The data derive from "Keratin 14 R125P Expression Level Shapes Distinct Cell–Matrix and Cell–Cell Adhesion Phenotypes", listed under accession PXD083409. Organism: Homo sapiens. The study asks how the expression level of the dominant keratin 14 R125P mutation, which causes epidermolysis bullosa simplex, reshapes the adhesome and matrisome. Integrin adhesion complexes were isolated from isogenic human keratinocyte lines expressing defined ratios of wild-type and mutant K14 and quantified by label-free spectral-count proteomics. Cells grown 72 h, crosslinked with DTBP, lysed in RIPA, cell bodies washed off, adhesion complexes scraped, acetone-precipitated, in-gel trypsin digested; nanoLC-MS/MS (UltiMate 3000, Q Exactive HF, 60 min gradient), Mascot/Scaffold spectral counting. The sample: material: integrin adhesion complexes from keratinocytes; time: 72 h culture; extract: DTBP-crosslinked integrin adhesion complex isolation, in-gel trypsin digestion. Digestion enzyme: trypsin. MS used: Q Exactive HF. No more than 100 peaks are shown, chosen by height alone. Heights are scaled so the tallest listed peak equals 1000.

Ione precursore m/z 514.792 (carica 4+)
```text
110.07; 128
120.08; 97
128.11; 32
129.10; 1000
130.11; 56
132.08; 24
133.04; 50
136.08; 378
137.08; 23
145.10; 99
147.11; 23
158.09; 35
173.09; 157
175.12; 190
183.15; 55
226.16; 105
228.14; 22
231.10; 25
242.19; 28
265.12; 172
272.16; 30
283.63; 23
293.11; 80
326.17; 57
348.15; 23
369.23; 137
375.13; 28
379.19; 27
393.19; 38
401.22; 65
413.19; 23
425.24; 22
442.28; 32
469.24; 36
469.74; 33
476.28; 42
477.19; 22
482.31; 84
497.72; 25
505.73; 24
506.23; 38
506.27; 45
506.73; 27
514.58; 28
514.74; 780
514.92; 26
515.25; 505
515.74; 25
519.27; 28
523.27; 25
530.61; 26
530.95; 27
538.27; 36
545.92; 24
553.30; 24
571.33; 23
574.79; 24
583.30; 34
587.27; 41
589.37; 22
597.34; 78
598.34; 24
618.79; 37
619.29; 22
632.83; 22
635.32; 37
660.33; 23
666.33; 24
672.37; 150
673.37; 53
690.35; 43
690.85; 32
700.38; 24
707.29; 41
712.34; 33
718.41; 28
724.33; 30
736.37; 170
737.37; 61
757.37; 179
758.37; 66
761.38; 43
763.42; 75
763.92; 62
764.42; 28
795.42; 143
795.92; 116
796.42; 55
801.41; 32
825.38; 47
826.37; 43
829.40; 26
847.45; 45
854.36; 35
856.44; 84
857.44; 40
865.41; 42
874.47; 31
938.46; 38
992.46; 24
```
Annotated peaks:
ion	m/z
y(1)	175.12
y(4)	587.27
y(5)	724.33
y(6)	825.38
y(6)²⁺	413.19
y(7)	938.46
y(8)²⁺	519.27
y(9)²⁺	583.30
y(10)²⁺	632.83
y(11)²⁺	690.35
y(13)²⁺	795.42
y(13)³⁺	530.61
b(2)	242.19
y(1)-NH3	158.09
y(4)-CH4SO	523.27
y(5)-CH4SO	660.33
y(6)-CH4SO	761.38
y(7)-CH4SO	874.47
y(9)-NH3²⁺	574.79
y(13)-CH4SO²⁺	763.42
H immonium	110.07
y(13)³⁺+i	530.95
y(11)²⁺+i	690.85
y(13)-CH4SO²⁺+i	763.92
y(13)-CH4SO²⁺+2i	764.42
y(13)²⁺+i	795.92
y(13)²⁺+2i	796.42
Plausible peptides:
#1 LKPKPIDVQVITHHM(+15.99)QR (prob. 99%)
Modified residues: oxidation on M15
Formula: C91H154N28O24S
Matched intensity: 19%
Bond coverage: 11 of 16
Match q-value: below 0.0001
Organism: Homo sapiens
Neutral mass: 2055.139 Da